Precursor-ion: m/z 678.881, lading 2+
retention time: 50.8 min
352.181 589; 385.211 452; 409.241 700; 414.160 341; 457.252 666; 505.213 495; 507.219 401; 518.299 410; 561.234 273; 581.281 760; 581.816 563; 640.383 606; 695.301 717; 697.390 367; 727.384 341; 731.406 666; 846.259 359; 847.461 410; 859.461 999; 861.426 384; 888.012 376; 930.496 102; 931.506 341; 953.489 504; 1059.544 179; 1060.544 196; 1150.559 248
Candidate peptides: {"AIIEAQAAAETIR": 0.99}
Modifications: none | Formula: C58H101N17O20 | Calculated monoisotopic mass: 1355.7409 Da | Explained intensity: 29% | Protein's organism: Flavobacterium johnsoniae | Observed mass: 1355.747 Da | Residues whose order the peaks leave open: A1-I3, E10-R13
Fragment ions: b4-H2O at 409.241 | y4 at 518.299 | b7 at 697.390 | y7 at 731.406 | y8 at 859.461 | y9 at 930.496 | y10 at 1059.544 | y10+i at 1060.544

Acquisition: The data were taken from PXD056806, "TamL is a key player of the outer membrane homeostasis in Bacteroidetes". Source species: Flavobacterium johnsoniae. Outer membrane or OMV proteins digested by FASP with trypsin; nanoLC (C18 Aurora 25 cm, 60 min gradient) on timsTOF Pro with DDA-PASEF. Recorded for this sample: medium: CYE medium. Proteolysis: trypsin. Acquisition was done on timsTOF Pro.